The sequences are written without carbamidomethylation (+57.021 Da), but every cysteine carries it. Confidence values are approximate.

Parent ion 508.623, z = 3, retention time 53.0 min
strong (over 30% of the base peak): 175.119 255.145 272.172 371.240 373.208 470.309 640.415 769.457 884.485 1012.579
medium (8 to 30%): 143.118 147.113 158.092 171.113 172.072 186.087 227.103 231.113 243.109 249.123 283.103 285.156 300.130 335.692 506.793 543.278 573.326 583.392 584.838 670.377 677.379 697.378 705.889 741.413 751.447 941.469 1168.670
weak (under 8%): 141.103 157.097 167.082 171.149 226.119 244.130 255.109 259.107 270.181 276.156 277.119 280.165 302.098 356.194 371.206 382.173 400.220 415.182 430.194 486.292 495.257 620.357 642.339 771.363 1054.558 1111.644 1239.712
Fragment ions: 175.119 (y1), 272.172 (y2), 371.240 (y3), 470.309 (y4), 583.392 (y5), 640.415 (y6), 769.457 (y7), 884.485 (y8), 1012.579 (y9), 506.793 (y9++), 1111.644 (y10), 1168.670 (y11), 584.838 (y11++), 1239.712 (y12), 620.357 (y12++), 677.379 (y13++), 705.889 (y14++), 171.113 (b2), 285.156 (b3), 356.194 (b4), 941.469 (b10), 1054.558 (b11), 158.092 (y1-NH3), 255.145 (y2-NH3), 751.447 (y7-H2O), 697.378 (y14-NH3++), 495.257 (b6-NH3), 143.118 (a2), 157.097 (GV internal), 172.072 (GN internal), 186.087 (NA internal), 243.109 (GNA internal), 244.130 (KD internal), 270.181 (GLV internal), 300.130 (GNAG internal), 302.098 (DEG internal), 400.220 (GVKD internal), 415.182 (DEGL internal), 430.194 (KDEG internal)
Plausible peptides:
* LGNAGVKDEGLVVPR [confident]
Chemical formula: C66H114N20O21
Monoisotopic mass: 1522.8467 Da
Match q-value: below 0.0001
From protein: Desiccation-related protein PCC13-62 (KK1_017065, A0A151T668)
Location: 224-238
Stretches of unproven order: none
Likely also present: EFAPSIPEK, charge 2, m/z 509.27; its peaks: 147.113 (y1), 276.156 (y2), 277.119 (b2), 373.208 (y3), 486.292 (y4), 573.326 (y5), 670.377 (y6), 741.413 (y7)

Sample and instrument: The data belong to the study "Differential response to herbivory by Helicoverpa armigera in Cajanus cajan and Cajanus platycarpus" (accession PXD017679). The sample under study is from Cajanus cajan. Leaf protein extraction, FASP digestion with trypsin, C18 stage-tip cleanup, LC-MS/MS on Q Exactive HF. Conditions of this sample: material: leaf. Enzyme used for proteolysis: trypsin. Acquisition was done on Q Exactive HF.